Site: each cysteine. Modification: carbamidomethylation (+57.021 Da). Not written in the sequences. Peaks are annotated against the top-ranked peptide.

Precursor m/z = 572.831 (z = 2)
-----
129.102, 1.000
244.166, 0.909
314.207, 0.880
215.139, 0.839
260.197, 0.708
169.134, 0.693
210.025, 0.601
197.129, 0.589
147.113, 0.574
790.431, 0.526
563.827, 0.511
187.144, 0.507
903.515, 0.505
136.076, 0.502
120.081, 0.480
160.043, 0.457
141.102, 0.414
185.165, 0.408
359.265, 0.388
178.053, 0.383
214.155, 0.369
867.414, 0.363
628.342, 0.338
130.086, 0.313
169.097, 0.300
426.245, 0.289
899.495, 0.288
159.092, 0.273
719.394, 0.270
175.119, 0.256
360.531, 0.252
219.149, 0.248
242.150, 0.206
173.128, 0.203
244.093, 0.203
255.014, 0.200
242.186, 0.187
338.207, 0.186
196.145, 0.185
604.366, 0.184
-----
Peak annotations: 129.102 = y1-H2O | 130.086 = y1-NH3 | 147.113 = y1 | 214.155 = a2 | 242.150 = b2 | 338.207 = b3-NH3 | 563.827 = prec-H2O^2 | 604.366 = y5 | 719.394 = y6 | 790.431 = y7 | 903.515 = y8
Best hit: QLLADESLKK
Chance of being right: 95%
Could also be: none close
Modified residues: none
Elemental formula: C50H89N13O17
Theoretical neutral mass: 1143.6499 Da
Explained intensity: 27%
Backbone bonds with an ion: 5 of 9
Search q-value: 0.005
Taxon: Homo sapiens
Specificity: one end was not made by the enzyme
Stretches of unproven order: Q1-L2, E6-K9

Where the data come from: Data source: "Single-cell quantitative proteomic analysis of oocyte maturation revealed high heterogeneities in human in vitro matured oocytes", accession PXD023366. The analysed material came from Homo sapiens. Experimental condition: material: oocyte (single cell); time: germinal vesicle stage; treatment: none (immature). The digest was prepared with trypsin. The spectra come from Q Exactive HF, and fragmentation was by HCD.